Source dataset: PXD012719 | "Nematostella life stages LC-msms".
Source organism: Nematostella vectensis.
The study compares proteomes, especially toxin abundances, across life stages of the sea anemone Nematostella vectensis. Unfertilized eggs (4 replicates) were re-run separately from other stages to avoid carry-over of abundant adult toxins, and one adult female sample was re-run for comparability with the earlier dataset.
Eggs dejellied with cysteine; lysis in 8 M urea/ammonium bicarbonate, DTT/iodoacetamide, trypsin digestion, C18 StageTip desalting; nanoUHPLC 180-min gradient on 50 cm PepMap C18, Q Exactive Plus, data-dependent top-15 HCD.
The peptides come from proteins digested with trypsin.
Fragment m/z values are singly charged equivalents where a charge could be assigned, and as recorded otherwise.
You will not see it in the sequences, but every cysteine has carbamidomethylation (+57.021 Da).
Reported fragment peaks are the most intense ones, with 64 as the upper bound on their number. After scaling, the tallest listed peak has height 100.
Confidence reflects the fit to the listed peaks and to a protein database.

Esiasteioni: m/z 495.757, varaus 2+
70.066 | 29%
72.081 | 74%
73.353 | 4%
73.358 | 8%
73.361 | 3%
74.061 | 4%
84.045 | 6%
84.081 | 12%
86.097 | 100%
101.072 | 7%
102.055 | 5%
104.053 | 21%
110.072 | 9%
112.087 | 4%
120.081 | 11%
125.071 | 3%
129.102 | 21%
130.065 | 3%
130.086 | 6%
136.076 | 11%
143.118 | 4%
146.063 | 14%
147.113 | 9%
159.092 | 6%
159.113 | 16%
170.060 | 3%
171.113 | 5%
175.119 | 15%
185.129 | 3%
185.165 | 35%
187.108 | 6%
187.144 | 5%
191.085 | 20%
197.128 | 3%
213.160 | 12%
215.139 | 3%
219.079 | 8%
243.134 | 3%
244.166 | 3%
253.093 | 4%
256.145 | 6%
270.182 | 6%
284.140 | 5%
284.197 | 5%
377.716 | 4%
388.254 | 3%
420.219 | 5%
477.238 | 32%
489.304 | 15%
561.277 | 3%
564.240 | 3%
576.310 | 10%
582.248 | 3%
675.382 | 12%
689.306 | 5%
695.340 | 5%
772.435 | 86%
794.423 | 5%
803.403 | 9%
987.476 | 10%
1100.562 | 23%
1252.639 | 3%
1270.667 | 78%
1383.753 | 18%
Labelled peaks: {"147.113": "y1", "388.254": "y4", "489.304": "y5", "675.382": "y6", "772.435": "y7", "219.079": "b2", "129.102": "y1-18", "130.086": "y1-17", "377.716": "y7-18^2", "191.085": "a2", "70.066": "imm. P", "74.061": "imm. T", "84.081": "imm. K-17", "86.097": "imm. L/I", "104.053": "imm. M", "159.092": "imm. W"}
Top candidate: MSPWTGLAK
Reliability: 99%
Other contenders: none
PTMs: none; Elemental formula: C45H71N11O12S; Bonds covered: 5 of 8; Protein match: NAD-dependent epimerase/dehydratase domain-containing protein (NEMVEDRAFT_v1g182064, A7RUD0); Location: 146-154; Species: Nematostella vectensis; Neutral mass: 989.499 Da; Order not fixed by the main ion series: M1-S2, G6-A8